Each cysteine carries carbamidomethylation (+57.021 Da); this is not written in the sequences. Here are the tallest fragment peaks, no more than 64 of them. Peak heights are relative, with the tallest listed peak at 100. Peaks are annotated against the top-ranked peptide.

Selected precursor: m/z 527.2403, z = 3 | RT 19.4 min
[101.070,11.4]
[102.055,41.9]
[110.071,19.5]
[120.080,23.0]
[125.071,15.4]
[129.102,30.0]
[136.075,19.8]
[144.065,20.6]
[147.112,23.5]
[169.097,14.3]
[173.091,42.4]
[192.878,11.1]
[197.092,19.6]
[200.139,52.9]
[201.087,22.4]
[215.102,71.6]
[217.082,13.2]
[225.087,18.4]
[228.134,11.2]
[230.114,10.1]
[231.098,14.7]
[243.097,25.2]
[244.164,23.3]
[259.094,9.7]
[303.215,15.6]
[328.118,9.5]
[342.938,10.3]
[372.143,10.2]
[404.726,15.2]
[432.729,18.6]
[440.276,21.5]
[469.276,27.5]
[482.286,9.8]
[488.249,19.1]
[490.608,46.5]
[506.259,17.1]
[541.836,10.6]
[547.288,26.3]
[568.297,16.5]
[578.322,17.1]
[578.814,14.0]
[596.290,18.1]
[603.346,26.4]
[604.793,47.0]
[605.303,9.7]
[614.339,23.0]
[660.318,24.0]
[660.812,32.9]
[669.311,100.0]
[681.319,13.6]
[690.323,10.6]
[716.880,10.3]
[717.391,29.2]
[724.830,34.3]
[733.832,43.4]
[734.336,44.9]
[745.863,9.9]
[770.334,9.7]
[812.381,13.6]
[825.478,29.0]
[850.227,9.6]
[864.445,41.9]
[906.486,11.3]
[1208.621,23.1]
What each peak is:
- y1 +K, 147.112
- y2 +R, 303.215
- y3 +H, 440.276
- y4 +Y, 603.346
- y5 +N, 717.391
- y6 +F, 864.445
- y6++, 432.729
- y8++ +TQ, 547.288
- y9++ +D, 604.793
- y10++ +E, 669.311
- y11++ +E, 733.832
- b2 +[Acetyl]-AE, 243.097
- b3 +E, 372.143
- y1-H2O, 129.102
- y7-NH3++, 488.249
- y9-NH3++, 596.290
- y10-H2O++, 660.318
- y10-NH3++, 660.812
- y11-H2O++, 724.830
- b2-H2O, 225.087
- a2, 215.102
- internal-DT, 217.082
- internal-TQ, 230.114
- internal-EE-CO, 231.098
- internal-EE, 259.094
- imm(Q), 101.070
- imm(E), 102.055
- imm(H), 110.071
- imm(F), 120.080
- imm(Y), 136.075
- y11++ isotope, 734.336
Best match: [Acetyl]-AEEDTQFNYHRK
Match probability: 99%
Could also be: none found
PTMs: acetylation on the N-terminus
Molecular formula: C68H98N20O24
Precursor error: -4.6 ppm
Share of listed intensity explained: 60%
Observed mass: 1578.699 Da
Order not fixed by the main ion series: T5-Q6

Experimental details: The sample under study is from Homo sapiens. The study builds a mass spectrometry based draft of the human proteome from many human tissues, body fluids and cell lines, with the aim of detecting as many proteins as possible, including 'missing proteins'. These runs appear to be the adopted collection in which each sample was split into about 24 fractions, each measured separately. The proteins underwent trypsin digestion. Peptides were fragmented with HCD.